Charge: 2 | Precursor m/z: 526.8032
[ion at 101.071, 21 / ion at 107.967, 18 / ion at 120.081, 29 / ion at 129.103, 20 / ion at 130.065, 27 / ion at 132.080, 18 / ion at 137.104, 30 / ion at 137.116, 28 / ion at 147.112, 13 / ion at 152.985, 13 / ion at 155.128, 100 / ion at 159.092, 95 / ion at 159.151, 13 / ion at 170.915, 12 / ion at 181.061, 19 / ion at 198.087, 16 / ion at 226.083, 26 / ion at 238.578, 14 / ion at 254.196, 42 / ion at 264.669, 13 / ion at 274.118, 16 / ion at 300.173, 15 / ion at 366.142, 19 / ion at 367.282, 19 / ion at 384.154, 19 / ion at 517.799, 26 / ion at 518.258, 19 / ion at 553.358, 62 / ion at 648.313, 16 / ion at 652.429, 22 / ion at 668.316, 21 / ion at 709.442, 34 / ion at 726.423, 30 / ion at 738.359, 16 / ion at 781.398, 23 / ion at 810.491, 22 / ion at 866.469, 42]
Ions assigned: y1+ +K(+8.01) = 155.13, y2+ +V = 254.20, y3+ +L = 367.28, y4+ +W = 553.36, y5+ +V = 652.43, y6+ +G = 709.44, y7+ +T = 810.49, y1-H2O+ = 137.12, b2-NH3+ = 226.08, b4-NH3+ = 384.15, b6-H2O+ = 668.32, b7-H2O+ = 781.40, a1+ = 101.07, p-H2O++ = 517.80, int WL = 300.17, immonium W = 159.09
Assignment: QNTGVWLVK(+8.01)
ID confidence: 99%
Modifications: a heavy SILAC label on K9; Elemental formula: C42[13C]6H77N11[15N]2O13; Calculated mass: 1051.5906 Da; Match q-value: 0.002; Source protein: General transcription factor IIF subunit 2 (GTF2F2, P13984); Protein's organism: Homo sapiens; Precursor neutral mass: 1051.592 Da; Stretches of unproven order: Q1-N2

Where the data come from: The material is from Homo sapiens. Sample details: strain: MKN-45; material: cells; health: stomach cancer; fraction: fraction 7. Cleaved with trypsin. Tandem mass spectra were obtained on Q Exactive by means of HCD fragmentation.